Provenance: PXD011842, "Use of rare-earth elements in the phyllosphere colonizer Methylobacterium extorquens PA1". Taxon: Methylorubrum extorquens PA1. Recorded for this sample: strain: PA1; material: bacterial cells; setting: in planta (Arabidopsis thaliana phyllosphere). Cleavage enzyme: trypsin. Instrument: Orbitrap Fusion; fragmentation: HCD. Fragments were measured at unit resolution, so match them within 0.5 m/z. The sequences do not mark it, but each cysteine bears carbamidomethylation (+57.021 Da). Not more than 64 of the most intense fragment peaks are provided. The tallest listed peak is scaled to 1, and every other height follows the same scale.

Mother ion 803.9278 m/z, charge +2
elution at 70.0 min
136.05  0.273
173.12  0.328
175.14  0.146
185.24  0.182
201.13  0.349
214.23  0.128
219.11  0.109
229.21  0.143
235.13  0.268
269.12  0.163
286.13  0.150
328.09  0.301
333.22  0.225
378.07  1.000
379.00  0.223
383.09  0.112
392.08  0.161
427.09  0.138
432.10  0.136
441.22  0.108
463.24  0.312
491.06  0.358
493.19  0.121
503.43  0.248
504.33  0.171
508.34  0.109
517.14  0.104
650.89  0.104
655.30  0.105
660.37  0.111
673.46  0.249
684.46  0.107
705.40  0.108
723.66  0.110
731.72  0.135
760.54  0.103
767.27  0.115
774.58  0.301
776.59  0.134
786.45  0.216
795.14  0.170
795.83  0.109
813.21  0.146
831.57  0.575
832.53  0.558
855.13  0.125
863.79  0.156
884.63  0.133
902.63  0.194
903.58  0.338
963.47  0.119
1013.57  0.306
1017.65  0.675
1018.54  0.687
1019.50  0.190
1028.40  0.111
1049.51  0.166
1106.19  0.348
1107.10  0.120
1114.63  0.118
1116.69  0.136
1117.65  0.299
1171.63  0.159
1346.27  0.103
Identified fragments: y1 +R = 175.14, y3 +AS = 333.22, y5 +AV = 503.43, y7 +GI = 673.46, y8 +T = 774.58, y9 +G = 831.57, y10 +A = 902.63, y11 +D = 1017.65, y12 +V = 1116.69, b3 +VYD = 378.07, b6 +LVD = 705.40, b7 +A = 776.59, y10-H2O = 884.63, p-H2O++ = 795.14, immonium Y = 136.05, b3 iso1 = 379.00
Peptide candidates:
  VYDLVDAGTGIAVASR 99%
Theoretical neutral mass: 1605.8362 Da
Backbone bonds with an ion: 10 of 15
Stretches of unproven order: V1-D3, G10-I11, A12-V13, A14-S15